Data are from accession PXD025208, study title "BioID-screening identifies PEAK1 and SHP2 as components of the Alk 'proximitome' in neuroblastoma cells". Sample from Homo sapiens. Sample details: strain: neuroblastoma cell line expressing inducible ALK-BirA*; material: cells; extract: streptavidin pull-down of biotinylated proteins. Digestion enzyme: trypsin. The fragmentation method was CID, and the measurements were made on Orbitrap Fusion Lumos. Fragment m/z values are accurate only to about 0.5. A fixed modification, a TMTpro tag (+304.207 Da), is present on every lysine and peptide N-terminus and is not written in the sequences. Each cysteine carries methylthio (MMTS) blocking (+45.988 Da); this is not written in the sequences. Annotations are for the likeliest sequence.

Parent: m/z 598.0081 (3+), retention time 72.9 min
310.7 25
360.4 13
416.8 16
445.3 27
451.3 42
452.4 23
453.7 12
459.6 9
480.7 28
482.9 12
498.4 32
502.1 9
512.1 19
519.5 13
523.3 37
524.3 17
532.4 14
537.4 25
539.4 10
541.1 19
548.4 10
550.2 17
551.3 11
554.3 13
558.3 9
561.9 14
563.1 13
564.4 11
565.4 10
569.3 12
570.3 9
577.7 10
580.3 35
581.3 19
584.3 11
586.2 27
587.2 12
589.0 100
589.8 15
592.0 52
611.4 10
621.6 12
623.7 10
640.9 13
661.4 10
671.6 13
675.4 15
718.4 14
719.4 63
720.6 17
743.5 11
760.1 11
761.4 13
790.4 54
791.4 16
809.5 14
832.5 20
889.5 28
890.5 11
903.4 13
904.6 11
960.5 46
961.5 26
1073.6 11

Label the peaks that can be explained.
675.4: y_5
790.4: y_6 +D
903.4: y_7 +I
960.5: y_8 +G
480.7: y_8^2
1073.6: y_9 +L
537.4: y_9^2
523.3: b_2 +AF
719.4: b_4 +PV
832.5: b_5 +L
889.5: b_6 +G
445.3: b_6^2
502.1: b_7^2 +I
640.9: b_9^2 +DY
760.1: b_11^2 +TH
809.5: b_12^2 +V
592.0: p-18^3
524.3: b_2 isotope
720.6: b_4 isotope
791.4: y_6 isotope
890.5: b_6 isotope
961.5: y_8 isotope

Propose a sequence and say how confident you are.
AFPVLGIDYTHVR - 99%

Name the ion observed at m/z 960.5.
m/z 960.5 represents y_8, namely the last 8 residues (GIDYTHVR), charge 1+.

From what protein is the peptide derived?
Sodium/hydrogen exchanger 1 (SLC9A1, P19634), residues 88 to 100.